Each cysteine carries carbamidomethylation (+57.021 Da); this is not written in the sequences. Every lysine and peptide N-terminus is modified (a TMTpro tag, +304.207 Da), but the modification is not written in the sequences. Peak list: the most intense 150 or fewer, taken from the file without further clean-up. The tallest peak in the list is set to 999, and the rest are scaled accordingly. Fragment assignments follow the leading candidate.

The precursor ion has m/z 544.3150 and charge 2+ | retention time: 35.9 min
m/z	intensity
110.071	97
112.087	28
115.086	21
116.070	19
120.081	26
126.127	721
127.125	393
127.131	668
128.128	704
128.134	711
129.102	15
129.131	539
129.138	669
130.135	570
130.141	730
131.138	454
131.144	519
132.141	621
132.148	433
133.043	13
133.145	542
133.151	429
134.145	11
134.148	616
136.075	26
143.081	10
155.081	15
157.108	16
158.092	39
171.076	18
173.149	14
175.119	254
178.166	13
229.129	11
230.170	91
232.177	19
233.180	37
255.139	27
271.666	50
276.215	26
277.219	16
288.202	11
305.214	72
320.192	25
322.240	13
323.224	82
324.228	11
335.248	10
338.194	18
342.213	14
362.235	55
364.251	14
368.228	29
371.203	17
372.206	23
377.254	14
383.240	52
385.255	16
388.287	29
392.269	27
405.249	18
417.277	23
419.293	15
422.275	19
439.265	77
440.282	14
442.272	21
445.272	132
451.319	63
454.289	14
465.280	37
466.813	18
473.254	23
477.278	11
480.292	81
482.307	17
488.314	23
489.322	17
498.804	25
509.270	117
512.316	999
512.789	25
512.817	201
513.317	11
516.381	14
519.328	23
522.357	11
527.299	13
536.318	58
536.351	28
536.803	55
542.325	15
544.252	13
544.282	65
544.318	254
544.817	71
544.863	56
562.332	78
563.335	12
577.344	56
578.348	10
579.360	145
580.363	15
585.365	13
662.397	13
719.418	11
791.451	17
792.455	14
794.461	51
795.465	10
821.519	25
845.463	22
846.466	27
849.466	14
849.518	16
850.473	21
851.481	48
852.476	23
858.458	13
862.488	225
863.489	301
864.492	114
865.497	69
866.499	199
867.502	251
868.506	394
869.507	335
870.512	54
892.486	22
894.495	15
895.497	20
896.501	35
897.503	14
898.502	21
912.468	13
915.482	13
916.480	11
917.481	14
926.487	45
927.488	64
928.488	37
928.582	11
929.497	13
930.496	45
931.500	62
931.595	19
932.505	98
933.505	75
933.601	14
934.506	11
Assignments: precursor-CH4SO++ at 512.316 | tag reporter at 130.141 | tag reporter at 126.127 | tag reporter at 128.134 | tag reporter at 128.128 | tag reporter at 129.138 | tag reporter at 127.131 | tag reporter at 132.141 | tag reporter at 134.148 | tag reporter at 130.135 | tag reporter at 133.145 | tag reporter at 129.131 | tag reporter at 131.144 | tag reporter at 131.138 | tag reporter at 132.148 | tag reporter at 133.151 | tag reporter at 127.125 | y1+ at 175.119 | precursor++ at 544.318 | precursor-CH4SO++ isotope at 512.817 | y5+ at 579.360 | b2-CH4SO+ at 445.272 | b2+ at 509.270 | y5-NH3+ at 562.332 | cleaved tag at 305.214 | precursor++ isotope at 544.817 | b1+ at 362.235 | y1-NH3+ at 158.092 | y4-NH3+ at 465.280 | y3-NH3+ at 368.228 | immonium R-NH3 at 112.087 | b6-H2O+ at 895.497 | y4+ at 482.307 | y3+ at 385.255 | b6-CH4SO+ at 849.518 | y1-H2O+ at 157.108 | y5+ isotope at 580.363 | b3-CH4SO+ at 542.325 | y6-CH4SO+ at 662.397 | y5-NH3+ isotope at 563.335 | tag reporter at 134.145 | y2+ at 288.202 | precursor-CH4SO++ 2nd isotope at 513.317
First choice: GM[Oxidation]PPPLR
Estimated confidence: 90%
PTMs: oxidation on M2; Elemental formula: C42[13C]7H83N11[15N]2O12S; Calculated monoisotopic mass: 1086.6180 Da; Precursor error: -2.4 ppm; Bonds covered: 6 of 6; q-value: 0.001

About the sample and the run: Biological source: Homo sapiens. Enzyme used for proteolysis: trypsin. Note that the data were acquired on Orbitrap Exploris 480 with HCD fragmentation.